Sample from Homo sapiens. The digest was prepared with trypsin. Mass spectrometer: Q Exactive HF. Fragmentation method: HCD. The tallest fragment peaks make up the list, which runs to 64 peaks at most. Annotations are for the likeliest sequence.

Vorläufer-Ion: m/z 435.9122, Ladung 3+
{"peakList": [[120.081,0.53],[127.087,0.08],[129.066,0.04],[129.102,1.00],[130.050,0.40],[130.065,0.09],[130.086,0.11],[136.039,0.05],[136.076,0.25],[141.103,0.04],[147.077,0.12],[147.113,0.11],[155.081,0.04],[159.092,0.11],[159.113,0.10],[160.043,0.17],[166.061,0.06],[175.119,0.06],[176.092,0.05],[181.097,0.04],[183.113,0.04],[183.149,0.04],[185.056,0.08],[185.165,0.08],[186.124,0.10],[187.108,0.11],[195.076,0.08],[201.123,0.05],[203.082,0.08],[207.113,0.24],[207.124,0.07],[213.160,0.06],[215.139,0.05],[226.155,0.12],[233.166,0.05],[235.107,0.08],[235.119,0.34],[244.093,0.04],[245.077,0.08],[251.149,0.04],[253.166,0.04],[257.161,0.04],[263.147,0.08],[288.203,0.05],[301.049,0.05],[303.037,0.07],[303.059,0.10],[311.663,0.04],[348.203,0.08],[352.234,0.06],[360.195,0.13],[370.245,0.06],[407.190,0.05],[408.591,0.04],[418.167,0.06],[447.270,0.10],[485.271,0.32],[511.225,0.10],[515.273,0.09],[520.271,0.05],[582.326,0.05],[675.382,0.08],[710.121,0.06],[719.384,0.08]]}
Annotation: 147.077 -> y1 +Q, 129.066 -> b2 +AG, 257.161 -> b3 +K, 370.245 -> b4 +L, 485.271 -> b5 +D, 582.326 -> b6 +P, 719.384 -> b7 +H, 360.195 -> b7 2+, 130.050 -> y1-NH3, 244.093 -> y2-H2O, 245.077 -> y2-NH3, 120.081 -> b3-H2O 2+, 352.234 -> b4-H2O, 348.203 -> internal PHL, 447.270 -> internal PHLV, 675.382 -> internal PHLVLD
Candidates:
  AGKLDPHLVLDQ (prob. 99%)
Modifications: none | Theoretical neutral mass: 1304.7089 Da | Explained intensity: 31% | Bonds covered: 7 of 11 | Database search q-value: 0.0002 | Residues whose order the peaks leave open: A1-G2, L8-D11